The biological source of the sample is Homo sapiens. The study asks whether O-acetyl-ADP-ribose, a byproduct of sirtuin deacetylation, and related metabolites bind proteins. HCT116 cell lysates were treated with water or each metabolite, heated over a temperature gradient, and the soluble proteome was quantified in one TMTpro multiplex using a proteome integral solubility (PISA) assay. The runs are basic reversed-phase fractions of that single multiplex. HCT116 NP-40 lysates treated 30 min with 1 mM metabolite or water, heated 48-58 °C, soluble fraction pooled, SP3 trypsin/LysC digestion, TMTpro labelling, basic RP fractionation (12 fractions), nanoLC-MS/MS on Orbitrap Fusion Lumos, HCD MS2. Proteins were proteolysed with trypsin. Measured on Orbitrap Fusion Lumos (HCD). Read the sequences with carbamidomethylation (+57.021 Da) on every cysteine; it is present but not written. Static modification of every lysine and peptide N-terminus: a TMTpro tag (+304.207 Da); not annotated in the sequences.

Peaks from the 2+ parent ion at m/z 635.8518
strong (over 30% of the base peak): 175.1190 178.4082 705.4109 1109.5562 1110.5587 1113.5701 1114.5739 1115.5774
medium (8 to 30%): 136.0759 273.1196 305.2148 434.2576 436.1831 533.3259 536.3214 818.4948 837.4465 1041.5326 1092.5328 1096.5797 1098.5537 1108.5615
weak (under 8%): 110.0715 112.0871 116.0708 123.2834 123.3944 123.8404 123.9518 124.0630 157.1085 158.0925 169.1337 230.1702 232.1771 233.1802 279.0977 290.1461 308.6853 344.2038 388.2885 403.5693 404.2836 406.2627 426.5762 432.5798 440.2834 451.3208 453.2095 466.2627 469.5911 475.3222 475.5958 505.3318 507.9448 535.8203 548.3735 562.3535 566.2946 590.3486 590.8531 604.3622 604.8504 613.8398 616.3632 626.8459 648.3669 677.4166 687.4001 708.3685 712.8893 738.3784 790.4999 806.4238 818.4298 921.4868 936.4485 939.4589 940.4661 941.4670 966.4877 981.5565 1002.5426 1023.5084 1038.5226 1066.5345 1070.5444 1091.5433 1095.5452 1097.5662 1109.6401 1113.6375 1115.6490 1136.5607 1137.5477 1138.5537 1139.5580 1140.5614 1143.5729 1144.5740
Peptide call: EVTAIYDR
Confidence: 0.99
Modifications: only the fixed ones
Calculated monoisotopic mass: 1269.6890 Da
Precursor error: +0.1 ppm
Share of listed intensity explained: 30%
Bonds covered: 6 of 7
Source protein: Pre-mRNA-processing factor 39 (PRPF39, Q86UA1)
Residues: 224-231
Species: Homo sapiens
Measured neutral mass: 1269.689 Da
Stretches of unproven order: T3-A4
Peak annotations: y1 +R = 175.1190; y2 +D = 290.1461; y3 +Y = 453.2095; y4 +I = 566.2946; y6 +TA = 738.3784; y7 +V = 837.4465; b1 +E = 434.2576; b2 +V = 533.3259; b4 +TA = 705.4109; b5 +I = 818.4948; b6 +Y = 981.5565; b7 +D = 1096.5797; y1-H2O = 157.1085; y1-NH3 = 158.0925; y2-NH3 = 273.1196; y3-NH3 = 436.1831; b3-H2O = 616.3632; b4-H2O = 687.4001; a1 = 406.2627; a2 = 505.3318; a4 = 677.4166; a5 = 790.4999; prec-H2O 2+ = 626.8459; imm(R-NH3) = 112.0871; imm(Y) = 136.0759; intact tag = 305.2148